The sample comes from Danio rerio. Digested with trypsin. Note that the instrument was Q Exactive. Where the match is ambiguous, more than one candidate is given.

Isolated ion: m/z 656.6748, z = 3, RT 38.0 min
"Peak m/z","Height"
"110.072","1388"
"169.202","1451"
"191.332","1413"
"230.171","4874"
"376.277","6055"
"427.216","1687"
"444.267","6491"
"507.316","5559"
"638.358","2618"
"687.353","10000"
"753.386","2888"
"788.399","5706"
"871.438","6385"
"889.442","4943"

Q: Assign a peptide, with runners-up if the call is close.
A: (tmt)-VDQDTTVQVDMMK(tmt), near certain

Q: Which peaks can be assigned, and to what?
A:
- 687.35: b4
- 444.27: b2
- 871.44: b6-H2O
- 376.28: y1
- 788.40: b5
- 507.32: y2
- 889.44: b6
- 230.17: cleaved tag
- 753.39: y4
- 638.36: y3

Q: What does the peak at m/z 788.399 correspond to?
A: What appears at m/z 788.399 is b5, namely the first 5 residues (VDQDT), charge 1+.

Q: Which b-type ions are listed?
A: b2, b4, b5 and b6.